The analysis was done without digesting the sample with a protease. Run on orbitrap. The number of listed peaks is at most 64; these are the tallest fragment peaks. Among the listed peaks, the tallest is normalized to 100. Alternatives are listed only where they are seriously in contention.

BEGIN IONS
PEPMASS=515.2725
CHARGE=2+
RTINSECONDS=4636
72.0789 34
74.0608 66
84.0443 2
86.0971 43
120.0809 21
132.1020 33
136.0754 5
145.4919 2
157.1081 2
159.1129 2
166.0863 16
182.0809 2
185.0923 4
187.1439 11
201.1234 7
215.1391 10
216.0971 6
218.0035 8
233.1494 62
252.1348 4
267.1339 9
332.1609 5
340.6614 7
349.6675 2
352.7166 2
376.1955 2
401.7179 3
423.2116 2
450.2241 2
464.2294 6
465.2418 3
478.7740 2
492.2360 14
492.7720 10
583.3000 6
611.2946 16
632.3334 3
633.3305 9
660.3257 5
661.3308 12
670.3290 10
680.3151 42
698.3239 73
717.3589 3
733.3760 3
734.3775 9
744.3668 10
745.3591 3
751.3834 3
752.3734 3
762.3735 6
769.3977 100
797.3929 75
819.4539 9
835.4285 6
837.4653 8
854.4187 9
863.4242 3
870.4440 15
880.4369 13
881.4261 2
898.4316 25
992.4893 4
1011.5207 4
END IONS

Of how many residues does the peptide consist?
Residue count: 9.

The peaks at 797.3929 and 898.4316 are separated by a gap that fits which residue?
Taking the difference yields 101.0387, in agreement with threonine (T), residue mass 101.0477.

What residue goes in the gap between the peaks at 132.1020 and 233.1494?
The separation is 101.0474, consistent with threonine (T) at residue mass 101.0477.

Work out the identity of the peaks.
| m/z | ion |
|---|---|
| 769.40 | a7 |
| 797.39 | b7 |
| 698.32 | b6 |
| 74.06 | imm(T) |
| 233.15 | y2 |
| 86.10 | imm(L/I) |
| 680.32 | b6-H2O |
| 72.08 | imm(V) |
| 132.10 | y1 |
| 898.43 | b8 |
| 120.08 | imm(F) |
| 611.29 | b5 |
| 870.44 | a8 |
| 880.44 | b8-H2O |
| 215.14 | y2-H2O |
| 670.33 | a6 |
| 340.66 | b6-H2O++ |
| 201.12 | internal VT |
| 464.23 | b4 |
| 583.30 | a5 |
| 136.08 | imm(Y) |
| 349.67 | b6++ |
| 881.43 | b8-NH3 |

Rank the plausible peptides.
1) RYGSFSVTL	0.99

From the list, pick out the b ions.
b4, b5, b6, b7 and b8.

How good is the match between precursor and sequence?
The error is +1.3 ppm, given a calculated m/z of 515.2718.

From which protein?
Melanocyte protein PMEL (PMEL, P40967), residues 479 to 487.